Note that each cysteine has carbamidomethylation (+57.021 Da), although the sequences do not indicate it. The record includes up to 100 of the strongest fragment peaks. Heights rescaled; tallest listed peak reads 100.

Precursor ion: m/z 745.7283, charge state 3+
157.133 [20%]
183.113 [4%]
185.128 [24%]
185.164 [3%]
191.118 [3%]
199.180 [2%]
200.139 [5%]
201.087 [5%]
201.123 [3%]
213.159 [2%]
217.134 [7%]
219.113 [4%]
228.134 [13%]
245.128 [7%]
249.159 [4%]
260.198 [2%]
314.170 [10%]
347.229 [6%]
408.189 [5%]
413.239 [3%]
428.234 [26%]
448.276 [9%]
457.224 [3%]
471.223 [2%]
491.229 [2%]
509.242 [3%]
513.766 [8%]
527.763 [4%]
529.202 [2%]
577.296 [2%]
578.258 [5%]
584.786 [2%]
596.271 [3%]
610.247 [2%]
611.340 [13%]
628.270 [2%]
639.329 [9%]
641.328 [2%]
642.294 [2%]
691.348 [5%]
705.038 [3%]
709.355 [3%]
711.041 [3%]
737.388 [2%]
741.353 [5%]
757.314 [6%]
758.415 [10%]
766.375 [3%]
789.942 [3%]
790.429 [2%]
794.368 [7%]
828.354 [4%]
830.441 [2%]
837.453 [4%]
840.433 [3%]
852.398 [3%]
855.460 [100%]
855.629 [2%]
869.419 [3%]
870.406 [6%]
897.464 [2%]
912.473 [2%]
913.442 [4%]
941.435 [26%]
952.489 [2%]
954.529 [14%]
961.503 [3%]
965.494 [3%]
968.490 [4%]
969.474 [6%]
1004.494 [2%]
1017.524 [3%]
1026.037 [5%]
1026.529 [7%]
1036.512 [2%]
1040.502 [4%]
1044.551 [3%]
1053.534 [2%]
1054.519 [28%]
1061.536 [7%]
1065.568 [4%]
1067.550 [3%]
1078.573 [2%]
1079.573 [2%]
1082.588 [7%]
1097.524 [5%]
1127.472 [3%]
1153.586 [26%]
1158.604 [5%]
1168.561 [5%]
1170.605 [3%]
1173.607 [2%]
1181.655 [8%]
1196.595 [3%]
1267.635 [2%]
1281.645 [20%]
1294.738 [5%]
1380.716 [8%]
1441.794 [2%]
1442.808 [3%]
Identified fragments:
260.198	y_2
347.229	y_3
448.276	y_4
611.340	y_5
855.460	y_7
428.234	y_7^2
954.529	y_8
1082.588	y_9
1181.655	y_10
1294.738	y_11
789.942	y_13^2
961.503	y_16^2
1061.536	y_18^2
185.128	b_2
314.170	b_3
413.239	b_4
794.368	b_7
941.435	b_8
471.223	b_8^2
1054.519	b_9
527.763	b_9^2
1153.586	b_10
577.296	b_10^2
1281.645	b_11
641.328	b_11^2
1380.716	b_12
837.453	y_7-18
1065.568	y_9-17
1036.512	b_9-18
157.133	a_2
766.375	a_7
913.442	a_8
1026.529	a_9
183.113	int SL-18
185.164	int IV-28
200.139	int VQ-28
201.087	int AE
201.123	int SL
213.159	int IV
217.134	int PF-28
228.134	int VQ
245.128	int PF
408.189	int PFY
509.242	int PFYT
529.202	int EDHF
596.271	int PFYTS
709.355	int PFYTSL
Proposed peptides:
1. LAEVEDHFIVQVPFYTSLK: almost certain
PTMs: none
Elemental formula: C106H159N23O30
Precursor mass error: +0.3 ppm
Backbone bonds with an ion: 15 of 18
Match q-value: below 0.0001
Organism: Aquifex aeolicus
Precursor neutral mass: 2234.163 Da

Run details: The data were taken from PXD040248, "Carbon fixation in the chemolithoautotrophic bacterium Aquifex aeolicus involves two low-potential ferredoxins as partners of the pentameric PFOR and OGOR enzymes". The sample under study is from Aquifex aeolicus. Conditions of this sample: strain: VF5; material: cells; medium: SME mineral medium with H2/CO2 and thiosulfate; time: late exponential phase; extract: soluble fraction. The digestion used trypsin. Spectra were acquired by HCD fragmentation; the instrument was Q Exactive.